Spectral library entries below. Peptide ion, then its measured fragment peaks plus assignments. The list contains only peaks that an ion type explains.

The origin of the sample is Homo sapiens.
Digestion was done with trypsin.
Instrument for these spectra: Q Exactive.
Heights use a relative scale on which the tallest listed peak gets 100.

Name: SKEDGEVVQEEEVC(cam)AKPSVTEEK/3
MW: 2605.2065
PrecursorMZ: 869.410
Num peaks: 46
101.071 3 immonium Q
102.055 8 immonium E
129.102 100 y1-H2O+
133.043 4 immonium C(cam)
147.112 10 y1+
187.070 4 internal GE
198.124 5 b2-H2O+
216.134 34 b2+
228.135 5 internal VQ
231.097 3 internal TE
241.083 4 internal EE-H2O
259.093 7 internal EE
276.156 13 y2+
286.140 10 internal GEV
302.098 6 internal EDG
327.165 5 b3-H2O+
345.175 10 b3+
401.166 8 internal DGEV
460.203 11 b4+
506.246 7 y4+
516.191 4 internal QEEE
551.255 4 b10++
574.781 6 y10++
624.317 7 y11++
646.264 5 b6+
688.837 4 y12++
727.323 5 b7-H2O+
745.333 6 b7+
789.396 41 y7+
817.876 5 y14++
844.398 8 b8+
872.902 5 y15-H2O++
873.397 8 y15-NH3++
881.905 5 y15++
882.403 6 y15++ iso1
917.493 12 y8+
931.436 10 y16++
931.945 14 y16++ iso1
972.458 9 b9+
980.964 9 y17++
988.522 8 y9+
1074.000 8 y19++
1131.516 9 y20++
1148.571 13 y10+
1247.624 5 y11+
1359.577 5 b12+
Reliability: 0.99

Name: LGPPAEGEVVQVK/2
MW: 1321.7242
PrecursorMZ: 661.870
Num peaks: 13
101.071 16 immonium Q
102.055 13 immonium E
129.101 69 y1-H2O+
143.118 15 a2+
147.113 43 y1+
171.113 8 b2+
246.181 12 y2+
473.306 8 y4+
576.816 100 y11++
758.433 11 y7+
887.474 11 y8+
958.516 8 y9+
1055.572 33 y10+
Reliability: 0.99

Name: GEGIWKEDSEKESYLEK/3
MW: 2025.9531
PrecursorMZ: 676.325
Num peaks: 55
102.056 23 immonium E
129.102 100 y1-H2O+
130.085 50 y1-NH3+
136.076 17 immonium Y
147.113 46 y1+
187.072 50 b2+
199.071 3 internal SE-H2O
217.082 3 internal SE
223.108 5 internal SY-CO
226.083 4 b3-H2O+
243.133 5 internal LE
244.092 49 b3+
251.101 7 internal SY
258.144 31 y2-H2O+
276.155 20 y2+
315.181 17 internal WK
329.181 26 a4+
357.176 8 b4+
362.135 4 internal ESY-H2O
373.170 2 internal KED
380.144 5 internal ESY
389.238 10 y3+
440.226 4 y7-NH3++
444.222 5 internal WKE
448.739 8 y7++
515.262 5 a5+
543.255 6 b5+
556.775 8 y9++
559.253 5 internal WKED
614.301 11 y15+++
621.318 3 y5-H2O+
639.336 14 y5+
669.807 3 y11-H2O++
670.315 5 precursor-H2O+++
678.812 5 y11++
679.314 5 y11++ iso1
733.849 3 y12-H2O++
734.351 4 y12-NH3++
742.858 19 y12++
750.369 5 y6-H2O+
768.376 18 y6+
800.386 3 b7+
826.889 3 y13-H2O++
827.391 7 y13-NH3++
835.896 25 y13++
896.470 11 y7+
911.937 3 y15-H2O++
915.419 7 b8+
920.951 10 y15++
921.449 13 y15++ iso1
1002.448 2 b9+
1025.504 3 y8+
1112.537 4 y9+
1131.495 3 b10+
1356.614 10 y11+
Reliability: 0.99